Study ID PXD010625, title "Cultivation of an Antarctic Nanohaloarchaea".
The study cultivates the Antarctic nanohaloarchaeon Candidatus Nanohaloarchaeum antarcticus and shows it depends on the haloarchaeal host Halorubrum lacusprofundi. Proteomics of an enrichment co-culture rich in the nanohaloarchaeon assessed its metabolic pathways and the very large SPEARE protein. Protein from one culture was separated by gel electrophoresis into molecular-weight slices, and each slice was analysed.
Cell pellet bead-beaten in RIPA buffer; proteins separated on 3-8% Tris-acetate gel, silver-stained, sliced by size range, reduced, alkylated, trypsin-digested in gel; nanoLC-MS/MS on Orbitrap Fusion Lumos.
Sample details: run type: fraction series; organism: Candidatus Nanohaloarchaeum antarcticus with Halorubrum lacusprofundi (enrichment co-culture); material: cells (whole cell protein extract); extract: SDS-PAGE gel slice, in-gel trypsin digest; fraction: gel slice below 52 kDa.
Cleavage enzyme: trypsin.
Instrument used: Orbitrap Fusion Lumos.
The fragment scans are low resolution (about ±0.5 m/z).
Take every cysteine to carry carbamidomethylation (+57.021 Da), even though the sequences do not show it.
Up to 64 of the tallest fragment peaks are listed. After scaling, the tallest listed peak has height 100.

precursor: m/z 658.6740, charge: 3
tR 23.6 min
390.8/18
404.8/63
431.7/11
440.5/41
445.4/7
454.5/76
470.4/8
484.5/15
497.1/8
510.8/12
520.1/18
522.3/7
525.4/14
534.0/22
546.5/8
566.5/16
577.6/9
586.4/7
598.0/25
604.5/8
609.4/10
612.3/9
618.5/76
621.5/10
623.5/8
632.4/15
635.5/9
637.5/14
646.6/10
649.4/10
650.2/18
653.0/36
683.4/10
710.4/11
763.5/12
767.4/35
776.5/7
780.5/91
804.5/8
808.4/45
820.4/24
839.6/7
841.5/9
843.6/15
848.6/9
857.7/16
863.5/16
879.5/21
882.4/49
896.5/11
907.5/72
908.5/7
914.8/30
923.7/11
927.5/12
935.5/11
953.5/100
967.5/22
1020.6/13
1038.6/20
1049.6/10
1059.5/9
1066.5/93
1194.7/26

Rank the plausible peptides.
KYREQDFVKPASTYNK (secure, 99%)

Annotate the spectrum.
525.4 -> y4, 612.3 -> y5, 683.4 -> y6, 780.5 -> y7, 390.8 -> y7²⁺, 908.5 -> y8, 454.5 -> y8²⁺, 635.5 -> y11²⁺, 923.7 -> y15²⁺, 820.4 -> b6, 967.5 -> b7, 484.5 -> b7²⁺, 1066.5 -> b8, 534.0 -> b8²⁺, 1194.7 -> b9, 598.0 -> b9²⁺, 646.6 -> b10²⁺, 857.7 -> b14²⁺, 637.5 -> b10-H2O²⁺, 848.6 -> b14-H2O²⁺, 653.0 -> p-H2O³⁺

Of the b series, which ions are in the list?
b6, b7, b8, b9, b10 and b14.

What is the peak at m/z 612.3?
m/z: 612.3 | Ion: y5 | Description: the last 5 residues (STYNK), charge 1+